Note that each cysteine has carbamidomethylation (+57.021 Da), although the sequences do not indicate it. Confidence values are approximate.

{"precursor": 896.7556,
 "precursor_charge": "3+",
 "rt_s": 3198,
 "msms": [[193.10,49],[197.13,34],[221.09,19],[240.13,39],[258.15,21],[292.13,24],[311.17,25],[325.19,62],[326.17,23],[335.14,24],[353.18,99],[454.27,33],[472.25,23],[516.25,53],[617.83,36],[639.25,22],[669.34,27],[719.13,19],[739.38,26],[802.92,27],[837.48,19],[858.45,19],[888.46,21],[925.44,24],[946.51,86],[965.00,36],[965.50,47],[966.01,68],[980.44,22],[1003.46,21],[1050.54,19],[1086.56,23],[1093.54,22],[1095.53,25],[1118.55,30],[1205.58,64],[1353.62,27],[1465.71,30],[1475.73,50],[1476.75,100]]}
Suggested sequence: GYNPVNQMVGYIM(ox)SGDPTYITSHK (confidence 85%)
Modified residues: oxidation on M13; Calculated monoisotopic mass: 2687.2360 Da; Precursor mass error: +3.3 ppm; Matched intensity: 28%; Cleavages seen: 8 of 23; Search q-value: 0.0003; Source protein: Uncharacterized protein (ANACAC_01783, B0MDZ0); Position in protein: 33-56; Taxon: Anaerostipes caccae; Residues the ladder does not order: G1-Y2, P4-V9, G10-Y11, I12-M13, G15-D16, P17-I20, T21-K24
Fragment assignments: y(4) 472.25; y(8) 946.51; y(10) 1118.55; y(11) 1205.58; y(13) 1465.71; b(2) 221.09; b(3) 335.14; b(9) 1003.46; a(2) 193.10; NPV internal 311.17; PVNQMV internal 669.34

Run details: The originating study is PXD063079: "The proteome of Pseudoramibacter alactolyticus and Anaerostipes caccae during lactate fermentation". The study covers Anaerostipes caccae and Pseudoramibacter alactolyticus. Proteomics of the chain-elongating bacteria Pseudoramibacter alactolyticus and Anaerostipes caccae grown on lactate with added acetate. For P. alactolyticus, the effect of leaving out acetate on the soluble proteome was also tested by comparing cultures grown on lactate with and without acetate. The sample: material: cells; time: mid-exponential phase. Cleaved with trypsin. Acquisition details: instrument Q Exactive, fragmentation HCD.